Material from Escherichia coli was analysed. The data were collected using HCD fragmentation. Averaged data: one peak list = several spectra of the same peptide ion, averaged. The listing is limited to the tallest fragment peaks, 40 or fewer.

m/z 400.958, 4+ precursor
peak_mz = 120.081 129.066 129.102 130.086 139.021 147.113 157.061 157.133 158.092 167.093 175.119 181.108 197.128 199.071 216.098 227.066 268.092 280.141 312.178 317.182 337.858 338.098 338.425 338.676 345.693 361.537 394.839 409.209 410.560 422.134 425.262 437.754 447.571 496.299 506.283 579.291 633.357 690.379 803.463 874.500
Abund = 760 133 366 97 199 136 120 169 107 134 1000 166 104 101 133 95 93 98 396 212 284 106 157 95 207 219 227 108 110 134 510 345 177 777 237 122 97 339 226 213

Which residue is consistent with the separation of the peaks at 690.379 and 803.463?
Observed difference: 113.084. Matching residue: leucine or isoleucine (L/I). Residue mass: 113.084.

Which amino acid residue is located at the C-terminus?
R, that is, arginine.

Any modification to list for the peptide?
No reportable modification.

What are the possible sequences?
NEQFAHALGHALHR, confident, 99%

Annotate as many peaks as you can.
120.081  immonium F
158.092  y(1)-NH3
175.119  y(1)
216.098  a(2)
227.066  b(2)-NH3
280.141  int(AHA)
312.178  y(2)
317.182  y(5)++
337.858  y(9)+++
345.693  y(6)++
361.537  y(10)+++
410.560  y(11)+++
425.262  y(3)
437.754  y(8)++
496.299  y(4)
506.283  y(9)++
633.357  y(5)
690.379  y(6)
803.463  y(7)
874.500  y(8)

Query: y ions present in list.
y1, y2, y3, y4, y5, y6, y7, y8, y9, y10 and y11.

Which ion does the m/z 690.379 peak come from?
That's y(6) at m/z 690.379, in other words the last 6 residues (GHALHR), charge 1+.

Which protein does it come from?
Epimerase family protein YfcH (yfcH, P77775), residues 230 to 243.